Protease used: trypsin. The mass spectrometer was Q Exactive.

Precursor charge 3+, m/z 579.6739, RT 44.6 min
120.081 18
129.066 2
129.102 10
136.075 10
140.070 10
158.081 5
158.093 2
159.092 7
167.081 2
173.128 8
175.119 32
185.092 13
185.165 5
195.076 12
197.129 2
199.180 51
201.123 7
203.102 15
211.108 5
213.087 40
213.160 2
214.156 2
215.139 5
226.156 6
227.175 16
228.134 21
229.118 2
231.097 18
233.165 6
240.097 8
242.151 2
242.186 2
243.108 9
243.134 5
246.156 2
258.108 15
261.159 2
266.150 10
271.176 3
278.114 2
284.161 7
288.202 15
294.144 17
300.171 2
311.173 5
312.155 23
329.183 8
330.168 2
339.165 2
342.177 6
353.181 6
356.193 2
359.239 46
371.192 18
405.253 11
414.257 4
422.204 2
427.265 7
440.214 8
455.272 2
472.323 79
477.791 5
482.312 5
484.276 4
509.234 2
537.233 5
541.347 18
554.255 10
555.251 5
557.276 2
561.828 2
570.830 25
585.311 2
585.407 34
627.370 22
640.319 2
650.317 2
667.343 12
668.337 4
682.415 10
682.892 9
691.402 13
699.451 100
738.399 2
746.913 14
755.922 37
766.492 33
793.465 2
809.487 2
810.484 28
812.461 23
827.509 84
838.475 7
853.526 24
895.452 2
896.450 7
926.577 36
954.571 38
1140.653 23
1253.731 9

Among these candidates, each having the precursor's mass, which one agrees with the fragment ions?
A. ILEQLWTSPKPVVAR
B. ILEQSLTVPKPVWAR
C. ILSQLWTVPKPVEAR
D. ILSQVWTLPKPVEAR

Option A, ILEQLWTSPKPVVAR. Matched b and y ion counts: 18 for A, 9 for B, 5 for C and 6 for D.

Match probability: 99%
Interpreted peaks: 158.093: y1-NH3, 159.092: immonium W, 175.119: y1, 199.180: a2, 227.175: b2, 246.156: y2, 271.176: y5²⁺, 353.181: int. LEQ-H2O, 371.192: int. LEQ, 427.265: y8²⁺, 477.791: y9²⁺, 484.276: b4, 541.347: y5, 561.828: y10-H2O²⁺, 570.830: y10²⁺, 627.370: y11²⁺, 682.892: y12-NH3²⁺, 691.402: y12²⁺, 746.913: y13-H2O²⁺, 755.922: y13²⁺, 766.492: y7, 812.461: y14²⁺, 853.526: y8, 954.571: y9, 1140.653: y10, 1253.731: y11
Apparently also in the isolation window: ETVQNILALR [z=2] - 231.097: b2, 288.202: y2, 330.168: b3, 359.239: y3, 472.323: y4, 585.407: y5, 699.451: y6, 827.509: y7, 926.577: y8